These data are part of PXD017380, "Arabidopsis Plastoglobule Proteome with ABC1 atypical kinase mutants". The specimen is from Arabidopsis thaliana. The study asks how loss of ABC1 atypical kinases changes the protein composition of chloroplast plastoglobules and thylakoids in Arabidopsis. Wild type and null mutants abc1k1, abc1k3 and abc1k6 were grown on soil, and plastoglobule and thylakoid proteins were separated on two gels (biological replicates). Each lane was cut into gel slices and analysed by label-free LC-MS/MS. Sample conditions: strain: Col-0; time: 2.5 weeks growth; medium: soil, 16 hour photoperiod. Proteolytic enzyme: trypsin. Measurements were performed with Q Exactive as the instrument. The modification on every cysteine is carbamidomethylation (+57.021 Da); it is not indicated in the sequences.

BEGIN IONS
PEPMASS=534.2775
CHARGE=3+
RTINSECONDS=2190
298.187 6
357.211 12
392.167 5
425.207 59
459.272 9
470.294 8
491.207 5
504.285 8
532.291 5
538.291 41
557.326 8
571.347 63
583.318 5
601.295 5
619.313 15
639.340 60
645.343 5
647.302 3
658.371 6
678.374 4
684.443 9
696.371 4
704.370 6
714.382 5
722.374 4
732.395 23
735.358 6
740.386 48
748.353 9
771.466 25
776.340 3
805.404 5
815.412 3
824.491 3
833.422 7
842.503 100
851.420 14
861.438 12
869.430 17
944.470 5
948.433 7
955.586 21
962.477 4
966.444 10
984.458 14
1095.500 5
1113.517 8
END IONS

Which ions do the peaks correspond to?
ion	m/z
y3	425.207
y4	538.291
y5	639.340
y6	740.386
y7	869.430
y8	984.458
b3	357.211
b4	470.294
b6	732.395
b7	861.438
b8	962.477
y6-H2O	722.374
y7-H2O	851.420
y8-H2O	966.444
y9-H2O	1113.517
y12-H2O++	735.358
b6-H2O	714.382
b8-H2O	944.470
KDLF internal	504.285

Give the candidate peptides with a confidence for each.
LKDLFDETTLYDK
How sure: 99%
Also possible: none found

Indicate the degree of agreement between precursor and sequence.
Error +4.7 ppm vs. calculated m/z 534.2750.

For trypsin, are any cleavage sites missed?
Cleavage did not occur after K2; the total is 1.

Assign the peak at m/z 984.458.
You are looking at y8 at m/z 984.458, which corresponds to the last 8 residues (DETTLYDK), charge 1+.

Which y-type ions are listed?
y3, y4, y5, y6, y7 and y8.